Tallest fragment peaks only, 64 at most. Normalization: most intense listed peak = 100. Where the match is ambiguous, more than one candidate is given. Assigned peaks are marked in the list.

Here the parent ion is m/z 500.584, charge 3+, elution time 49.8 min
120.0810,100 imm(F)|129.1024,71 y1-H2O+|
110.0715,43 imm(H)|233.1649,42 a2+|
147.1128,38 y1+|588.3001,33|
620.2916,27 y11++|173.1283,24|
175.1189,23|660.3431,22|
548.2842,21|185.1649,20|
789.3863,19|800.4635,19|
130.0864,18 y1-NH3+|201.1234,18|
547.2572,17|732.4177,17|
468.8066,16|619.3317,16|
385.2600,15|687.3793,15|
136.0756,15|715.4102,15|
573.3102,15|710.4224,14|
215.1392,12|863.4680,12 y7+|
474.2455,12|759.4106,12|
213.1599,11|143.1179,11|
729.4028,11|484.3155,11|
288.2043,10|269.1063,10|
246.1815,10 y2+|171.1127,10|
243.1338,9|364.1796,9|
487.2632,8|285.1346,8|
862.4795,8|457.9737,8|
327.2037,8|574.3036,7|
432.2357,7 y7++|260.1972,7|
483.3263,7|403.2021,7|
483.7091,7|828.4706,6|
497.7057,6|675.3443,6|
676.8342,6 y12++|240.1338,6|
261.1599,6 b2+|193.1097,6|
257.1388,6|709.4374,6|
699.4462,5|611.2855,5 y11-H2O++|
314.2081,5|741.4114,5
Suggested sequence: FLGGDM(ox)EHTHLVK
Reliability: high
Calculated monoisotopic mass: 1498.7238 Da
Matched intensity: 39%
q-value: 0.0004
Protein match: Protein Red (IK, Q13123)
Protein's organism: Homo sapiens
Stretches of unproven order: G3-M6, E7-L11

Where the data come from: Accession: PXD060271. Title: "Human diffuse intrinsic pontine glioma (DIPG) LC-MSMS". Species of origin: Homo sapiens. Protein cleavage by trypsin. Precursors were fragmented using HCD; instrument: Q Exactive HF.